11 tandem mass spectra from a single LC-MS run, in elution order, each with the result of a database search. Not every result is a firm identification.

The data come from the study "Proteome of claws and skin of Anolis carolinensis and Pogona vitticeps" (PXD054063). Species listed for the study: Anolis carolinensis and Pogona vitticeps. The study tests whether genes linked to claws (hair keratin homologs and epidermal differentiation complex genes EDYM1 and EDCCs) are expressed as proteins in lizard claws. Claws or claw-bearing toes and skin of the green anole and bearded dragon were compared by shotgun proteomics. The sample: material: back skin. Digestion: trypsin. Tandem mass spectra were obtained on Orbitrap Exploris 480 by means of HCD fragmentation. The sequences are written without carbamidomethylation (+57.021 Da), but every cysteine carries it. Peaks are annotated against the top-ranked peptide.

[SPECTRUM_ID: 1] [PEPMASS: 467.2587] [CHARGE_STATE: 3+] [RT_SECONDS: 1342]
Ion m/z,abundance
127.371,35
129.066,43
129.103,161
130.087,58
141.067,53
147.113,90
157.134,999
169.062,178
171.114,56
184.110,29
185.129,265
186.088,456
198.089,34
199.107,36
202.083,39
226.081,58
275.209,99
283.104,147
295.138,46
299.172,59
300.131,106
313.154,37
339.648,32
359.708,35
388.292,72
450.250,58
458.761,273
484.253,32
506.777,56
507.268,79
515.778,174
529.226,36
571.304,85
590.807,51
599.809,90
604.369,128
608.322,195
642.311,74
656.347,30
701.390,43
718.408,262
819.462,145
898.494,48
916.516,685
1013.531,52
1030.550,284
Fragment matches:
147.113,y1+
275.209,y2+
388.292,y3+
604.369,y5+
718.408,y6+
359.708,y6++
819.462,y7+
916.516,y8+
458.761,y8++
1030.550,y9+
515.778,y9++
608.322,y11++
185.129,b2+
484.253,b5+
129.103,y1-H2O+
130.087,y1-NH3+
701.390,y6-NH3+
898.494,y8-H2O+
450.250,y8-NH3++
1013.531,y9-NH3+
506.777,y9-H2O++
507.268,y9-NH3++
571.304,y10-NH3++
599.809,y11-NH3++
656.347,y12-NH3++
157.134,a2+
171.114,internal-LG
186.088,internal-GQ
199.107,internal-PT
202.083,internal-NS
299.172,internal-LGQ
300.131,internal-GQN
313.154,internal-NPT
529.226,internal-PTNSE
642.311,internal-PTNSEI
Best candidate: ALGQNPTNSEIKK
Certainty: confident

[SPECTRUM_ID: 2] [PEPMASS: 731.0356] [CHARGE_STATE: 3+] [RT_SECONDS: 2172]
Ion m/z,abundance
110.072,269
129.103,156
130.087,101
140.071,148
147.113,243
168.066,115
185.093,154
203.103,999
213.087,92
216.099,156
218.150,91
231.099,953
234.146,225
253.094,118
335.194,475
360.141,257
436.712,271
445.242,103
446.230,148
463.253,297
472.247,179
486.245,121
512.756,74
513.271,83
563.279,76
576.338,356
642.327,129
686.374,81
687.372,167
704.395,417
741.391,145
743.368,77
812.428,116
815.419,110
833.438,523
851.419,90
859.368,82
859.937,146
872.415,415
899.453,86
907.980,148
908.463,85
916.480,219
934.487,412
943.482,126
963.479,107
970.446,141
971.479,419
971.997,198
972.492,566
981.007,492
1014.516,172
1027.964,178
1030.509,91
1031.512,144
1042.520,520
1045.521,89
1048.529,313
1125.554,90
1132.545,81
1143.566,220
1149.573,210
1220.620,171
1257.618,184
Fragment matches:
147.113,y1+
234.146,y2+
335.194,y3+
463.253,y4+
576.338,y5+
704.395,y6+
833.438,y7+
934.487,y8+
1048.529,y9+
1149.573,y10+
1220.620,y11+
859.937,y15++
916.480,y16++
981.007,y17++
1045.521,y18++
231.099,b2+
360.141,b3+
743.368,b6+
872.415,b7+
436.712,b7++
971.479,b8+
486.245,b8++
1042.520,b9+
1143.566,b10+
1257.618,b11+
129.103,y1-H2O+
130.087,y1-NH3+
445.242,y4-H2O+
446.230,y4-NH3+
687.372,y6-NH3+
1030.509,y9-H2O+
1031.512,y9-NH3+
1132.545,y10-NH3+
851.419,y15-NH3++
971.997,y17-H2O++
972.492,y17-NH3++
213.087,b2-H2O+
512.756,b9-H2O++
1125.554,b10-H2O+
563.279,b10-H2O++
203.103,a2+
943.482,a8+
216.099,internal-TN
Best candidate: TEELNREVATNTEQLQTSK
Certainty: fairly confident

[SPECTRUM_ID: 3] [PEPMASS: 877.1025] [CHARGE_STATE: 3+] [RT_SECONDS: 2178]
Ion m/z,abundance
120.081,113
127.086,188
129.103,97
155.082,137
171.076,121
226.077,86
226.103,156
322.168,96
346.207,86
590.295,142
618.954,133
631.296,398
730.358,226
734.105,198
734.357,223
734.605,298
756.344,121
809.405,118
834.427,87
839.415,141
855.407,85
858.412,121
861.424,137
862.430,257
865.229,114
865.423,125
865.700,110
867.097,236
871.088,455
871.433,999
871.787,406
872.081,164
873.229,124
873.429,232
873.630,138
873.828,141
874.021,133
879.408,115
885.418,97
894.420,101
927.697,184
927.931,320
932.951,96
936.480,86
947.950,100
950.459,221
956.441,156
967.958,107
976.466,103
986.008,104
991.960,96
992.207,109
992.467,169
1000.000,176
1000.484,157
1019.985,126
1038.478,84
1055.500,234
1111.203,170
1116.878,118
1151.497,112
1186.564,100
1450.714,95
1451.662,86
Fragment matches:
631.296,y9+
730.358,y10+
1450.714,y18+
932.951,y23++
976.466,y24++
1019.985,y25++
1055.500,y26++
590.295,b12++
858.412,b18++
950.459,b20++
1000.000,b21++
967.958,y24-NH3++
861.424,b9-H2O+
734.357,b15-NH3++
885.418,b19-NH3++
871.088,prec-H2O+++
120.081,immonium F
Best candidate: ISYRASSGGGSRGFTSGSAIVGGGGGGGGR
Certainty: fairly confident

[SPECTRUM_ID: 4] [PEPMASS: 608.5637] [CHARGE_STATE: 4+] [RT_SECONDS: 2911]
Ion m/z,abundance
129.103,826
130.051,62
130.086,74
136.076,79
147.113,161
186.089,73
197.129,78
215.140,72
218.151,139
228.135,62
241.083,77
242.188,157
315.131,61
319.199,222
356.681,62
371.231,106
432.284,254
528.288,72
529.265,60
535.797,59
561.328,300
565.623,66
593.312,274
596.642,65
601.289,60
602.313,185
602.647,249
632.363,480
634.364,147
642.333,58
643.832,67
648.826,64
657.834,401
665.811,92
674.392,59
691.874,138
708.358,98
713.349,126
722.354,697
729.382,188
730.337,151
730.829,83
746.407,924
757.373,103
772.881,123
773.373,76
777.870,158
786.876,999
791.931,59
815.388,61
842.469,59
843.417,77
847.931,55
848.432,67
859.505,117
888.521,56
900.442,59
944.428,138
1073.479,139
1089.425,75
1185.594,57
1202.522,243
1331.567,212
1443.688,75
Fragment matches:
147.113,y1+
218.151,y2+
319.199,y3+
432.284,y4+
561.328,y5+
632.363,y6+
746.407,y7+
242.188,b2+
371.231,b3+
535.797,b9++
593.312,b10++
657.834,b11++
1443.688,b12+
722.354,b12++
786.876,b13++
843.417,b14++
900.442,b15++
129.103,y1-H2O+
130.086,y1-NH3+
729.382,y7-NH3+
842.469,y8-NH3+
648.826,b11-H2O++
713.349,b12-H2O++
777.870,b13-H2O++
186.089,internal-NA
197.129,internal-LT-H2O
215.140,internal-LT
228.135,internal-LN
315.131,internal-NAE
Best candidate: IKELTERAEDEEELNAELTAK
Certainty: confident

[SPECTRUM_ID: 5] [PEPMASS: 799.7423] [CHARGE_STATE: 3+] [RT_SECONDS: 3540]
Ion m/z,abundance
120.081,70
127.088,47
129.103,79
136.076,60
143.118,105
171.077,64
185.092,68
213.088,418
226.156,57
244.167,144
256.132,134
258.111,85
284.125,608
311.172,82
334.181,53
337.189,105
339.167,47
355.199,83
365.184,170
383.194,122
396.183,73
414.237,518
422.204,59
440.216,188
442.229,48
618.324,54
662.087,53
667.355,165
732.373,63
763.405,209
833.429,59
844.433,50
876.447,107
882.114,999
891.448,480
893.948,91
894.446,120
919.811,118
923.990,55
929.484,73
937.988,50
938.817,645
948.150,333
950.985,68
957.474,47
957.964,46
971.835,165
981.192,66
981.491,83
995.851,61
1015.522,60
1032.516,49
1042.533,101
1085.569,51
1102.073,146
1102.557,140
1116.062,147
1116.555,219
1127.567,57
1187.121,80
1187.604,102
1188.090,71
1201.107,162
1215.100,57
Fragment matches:
833.429,y15++
732.373,b6+
1032.516,b9+
893.948,b16++
129.103,y1-H2O+
957.474,b8-H2O+
120.081,immonium F
136.076,immonium Y
894.446,b16++ isotope
Best candidate: AREIFDSRGNPTVEVDLYTSK
Certainty: tentative

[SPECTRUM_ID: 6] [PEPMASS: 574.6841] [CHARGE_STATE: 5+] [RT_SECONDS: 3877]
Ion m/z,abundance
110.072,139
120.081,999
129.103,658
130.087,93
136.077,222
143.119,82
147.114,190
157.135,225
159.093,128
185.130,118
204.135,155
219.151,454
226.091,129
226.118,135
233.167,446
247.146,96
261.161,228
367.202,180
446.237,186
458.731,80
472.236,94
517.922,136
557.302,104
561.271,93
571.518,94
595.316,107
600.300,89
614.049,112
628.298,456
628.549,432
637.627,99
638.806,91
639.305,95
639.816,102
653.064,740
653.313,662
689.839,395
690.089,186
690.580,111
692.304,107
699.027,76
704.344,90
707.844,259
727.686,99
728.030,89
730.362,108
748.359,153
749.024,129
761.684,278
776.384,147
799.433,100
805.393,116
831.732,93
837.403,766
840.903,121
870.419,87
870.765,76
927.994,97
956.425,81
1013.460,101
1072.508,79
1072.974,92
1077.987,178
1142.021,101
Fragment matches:
147.114,y1+
204.135,y2+
367.202,y3+
639.305,y10++
707.844,y11++
472.236,y11+++
776.384,y12++
517.922,y12+++
840.903,y13++
637.627,y15+++
1013.460,y16++
1077.987,y17++
1142.021,y18++
761.684,y18+++
837.403,y21+++
870.419,y22+++
261.161,b2+
595.316,b11++
129.103,y1-H2O+
130.087,y1-NH3+
233.167,a2+
219.151,internal-FV-CO
247.146,internal-FV
110.072,immonium H
120.081,immonium F
136.077,immonium Y
Best candidate: LFVGGIKEDTEEHHLRDYFSEYGK
Certainty: confident

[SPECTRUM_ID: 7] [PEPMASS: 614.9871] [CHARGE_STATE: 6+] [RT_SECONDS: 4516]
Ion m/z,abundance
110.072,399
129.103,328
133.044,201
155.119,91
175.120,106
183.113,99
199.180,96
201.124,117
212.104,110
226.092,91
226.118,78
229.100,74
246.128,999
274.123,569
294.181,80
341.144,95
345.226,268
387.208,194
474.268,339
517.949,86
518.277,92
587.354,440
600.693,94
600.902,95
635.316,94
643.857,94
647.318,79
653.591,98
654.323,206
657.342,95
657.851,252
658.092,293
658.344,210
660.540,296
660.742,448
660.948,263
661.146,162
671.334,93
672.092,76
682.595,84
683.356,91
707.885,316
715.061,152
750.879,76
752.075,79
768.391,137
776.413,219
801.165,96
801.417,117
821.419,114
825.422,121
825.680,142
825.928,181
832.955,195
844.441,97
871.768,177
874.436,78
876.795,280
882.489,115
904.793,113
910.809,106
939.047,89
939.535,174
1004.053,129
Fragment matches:
175.120,y1+
345.226,y3+
474.268,y4+
587.354,y5+
294.181,y5++
643.857,y11++
707.885,y12++
776.413,y13++
517.949,y13+++
832.955,y14++
882.489,y15++
939.047,y16++
715.061,y18+++
825.422,y21+++
844.441,y22+++
876.795,y23+++
274.123,b2+
387.208,b3+
133.044,a1+
246.128,a2+
212.104,internal-PN
226.118,internal-PGA
341.144,internal-PNE
671.334,internal-PNETKT
110.072,immonium H
Best candidate: CLIPNETKTPGAMEHELVLHQLRCNGVLEGIR
Certainty: confident

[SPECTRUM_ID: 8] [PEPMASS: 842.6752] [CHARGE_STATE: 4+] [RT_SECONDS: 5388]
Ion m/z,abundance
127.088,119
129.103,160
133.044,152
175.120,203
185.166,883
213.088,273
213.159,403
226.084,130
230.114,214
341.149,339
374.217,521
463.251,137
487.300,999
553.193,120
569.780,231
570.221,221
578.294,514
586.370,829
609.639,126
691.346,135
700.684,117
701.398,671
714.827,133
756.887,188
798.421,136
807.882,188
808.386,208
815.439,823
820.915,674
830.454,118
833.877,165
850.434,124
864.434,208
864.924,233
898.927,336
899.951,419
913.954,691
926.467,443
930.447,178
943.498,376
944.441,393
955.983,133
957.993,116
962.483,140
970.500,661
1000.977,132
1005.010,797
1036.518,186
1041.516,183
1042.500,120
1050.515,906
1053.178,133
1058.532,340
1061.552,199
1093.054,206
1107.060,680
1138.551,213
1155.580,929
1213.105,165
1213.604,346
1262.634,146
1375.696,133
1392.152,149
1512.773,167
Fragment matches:
175.120,y1+
374.217,y3+
487.300,y4+
586.370,y5+
701.398,y6+
815.439,y7+
943.498,y8+
1058.532,y9+
1155.580,y10+
578.294,y10++
864.434,y14++
213.159,b2+
1262.634,b10+
1375.696,b11+
1512.773,b12+
756.887,b12++
820.915,b13++
913.954,b14++
609.639,b14+++
970.500,b15++
1050.515,b16++
700.684,b16+++
1107.060,b17++
1213.105,b19++
1041.516,b25+++
798.421,y7-NH3+
926.467,y8-NH3+
463.251,y8-H2O++
1138.551,y10-NH3+
569.780,y10-NH3++
185.166,a2+
213.088,internal-PD
341.149,internal-PDQ
570.221,internal-PDQND
133.044,immonium C(cam)
1213.604,b19++ isotope
Best candidate: LVSDIDYRHYLHQWICLPDQNDVIQAR
Certainty: confident

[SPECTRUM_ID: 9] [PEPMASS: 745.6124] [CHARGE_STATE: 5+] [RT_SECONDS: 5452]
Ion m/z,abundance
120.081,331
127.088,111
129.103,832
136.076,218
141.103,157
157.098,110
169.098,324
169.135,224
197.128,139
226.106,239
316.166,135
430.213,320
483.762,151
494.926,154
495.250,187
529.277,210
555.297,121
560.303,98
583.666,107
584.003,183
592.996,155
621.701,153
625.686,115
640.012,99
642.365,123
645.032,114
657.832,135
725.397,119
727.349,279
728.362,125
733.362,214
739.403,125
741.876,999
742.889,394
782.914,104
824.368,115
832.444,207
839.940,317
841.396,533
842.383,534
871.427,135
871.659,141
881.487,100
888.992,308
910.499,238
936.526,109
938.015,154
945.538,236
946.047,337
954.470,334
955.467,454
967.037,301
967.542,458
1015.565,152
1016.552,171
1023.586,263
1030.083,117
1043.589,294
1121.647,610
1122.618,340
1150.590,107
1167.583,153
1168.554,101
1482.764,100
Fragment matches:
727.349,y8+
841.396,y9+
954.470,y10+
1167.583,y12+
657.832,y13++
1482.764,y15+
741.876,y15++
494.926,y15+++
839.940,y17++
560.303,y17+++
157.098,b2+
936.526,b8+
1122.618,b10+
739.403,b14++
910.499,b17++
967.037,b18++
645.032,b18+++
1023.586,b19++
1121.647,b21++
824.368,y9-NH3+
733.362,y15-NH3++
782.914,y16-NH3++
129.103,a2+
141.103,internal-PA-CO
169.098,internal-PA
169.135,internal-VP-CO
197.128,internal-VP
316.166,internal-PAF
430.213,internal-PAFN
529.277,internal-PAFNV
642.365,internal-PAFNVI
120.081,immonium F
136.076,immonium Y
967.542,b18++ isotope
Best candidate: GVPLYRHIADLAGNKDVILPVPAFNVINGGSHAGNK
Certainty: fairly confident

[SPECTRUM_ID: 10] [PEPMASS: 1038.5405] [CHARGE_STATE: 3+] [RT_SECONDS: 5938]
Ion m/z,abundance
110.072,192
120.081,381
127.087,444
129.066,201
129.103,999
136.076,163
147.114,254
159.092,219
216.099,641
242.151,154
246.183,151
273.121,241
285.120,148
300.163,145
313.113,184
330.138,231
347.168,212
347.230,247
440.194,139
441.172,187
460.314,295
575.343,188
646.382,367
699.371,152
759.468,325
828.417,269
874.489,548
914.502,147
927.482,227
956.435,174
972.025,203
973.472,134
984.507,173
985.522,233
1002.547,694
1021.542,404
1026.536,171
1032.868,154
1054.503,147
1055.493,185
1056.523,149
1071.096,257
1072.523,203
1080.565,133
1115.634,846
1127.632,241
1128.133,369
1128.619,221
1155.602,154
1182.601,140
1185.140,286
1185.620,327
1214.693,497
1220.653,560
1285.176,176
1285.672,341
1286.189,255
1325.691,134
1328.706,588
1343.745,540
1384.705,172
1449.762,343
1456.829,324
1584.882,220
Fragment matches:
147.114,y1+
246.183,y2+
347.230,y3+
460.314,y4+
575.343,y5+
646.382,y6+
759.468,y7+
874.489,y8+
1002.547,y9+
1115.634,y10+
1214.693,y11+
1343.745,y12+
1456.829,y13+
1584.882,y14+
914.502,y16++
972.025,y17++
1021.542,y18++
1071.096,y19++
1127.632,y20++
1185.140,y21++
1220.653,y22++
1285.176,y23++
1328.706,y24++
1449.762,y27++
216.099,b2+
273.121,b3+
330.138,b4+
1056.523,b20++
129.103,y1-H2O+
985.522,y9-NH3+
313.113,b4-NH3+
440.194,b5-H2O+
441.172,b5-NH3+
1032.868,prec-NH3+++
242.151,internal-QL
1128.133,y20++ isotope
1285.672,y23++ isotope
Best candidate: TNGGQSEADLVVDDKQLEVLQDIADLTVK
Certainty: confident

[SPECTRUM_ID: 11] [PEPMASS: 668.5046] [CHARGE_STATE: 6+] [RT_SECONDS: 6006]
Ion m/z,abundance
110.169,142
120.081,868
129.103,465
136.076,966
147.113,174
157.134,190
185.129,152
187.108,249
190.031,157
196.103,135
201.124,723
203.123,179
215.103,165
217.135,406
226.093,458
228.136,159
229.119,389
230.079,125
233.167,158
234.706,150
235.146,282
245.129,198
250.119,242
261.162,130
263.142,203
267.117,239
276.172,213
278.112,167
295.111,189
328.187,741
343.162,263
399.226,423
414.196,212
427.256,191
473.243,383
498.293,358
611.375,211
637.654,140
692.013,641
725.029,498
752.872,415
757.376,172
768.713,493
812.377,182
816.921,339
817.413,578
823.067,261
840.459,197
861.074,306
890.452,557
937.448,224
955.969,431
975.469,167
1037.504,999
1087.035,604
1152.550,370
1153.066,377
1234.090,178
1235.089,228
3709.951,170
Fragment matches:
147.113,y1+
752.872,y13++
816.921,y14++
890.452,y15++
955.969,y16++
637.654,y16+++
1037.504,y17++
692.013,y17+++
1087.035,y18++
725.029,y18+++
1152.550,y19++
768.713,y19+++
1234.090,y20++
823.067,y20+++
861.074,y21+++
215.103,b2+
328.187,b3+
427.256,b4+
498.293,b5+
611.375,b6+
840.459,b8+
129.103,y1-H2O+
187.108,a2+
157.134,internal-AI-CO
185.129,internal-AI
201.124,internal-TV
217.135,internal-PF-CO
228.136,internal-IN
229.119,internal-DI
230.079,internal-ND
233.167,internal-FI-CO
235.146,internal-VY-CO
245.129,internal-PF
250.119,internal-NY-CO
261.162,internal-FI
263.142,internal-VY
267.117,internal-YM-CO
276.172,internal-FK
278.112,internal-NY
295.111,internal-YM
343.162,internal-IND
399.226,internal-DIVA
473.243,internal-DPFI
120.081,immonium F
136.076,immonium Y
Best candidate: VDIVAINDPFIDLNYMVYMFKYDSTHGRFHGTVK
Certainty: fairly confident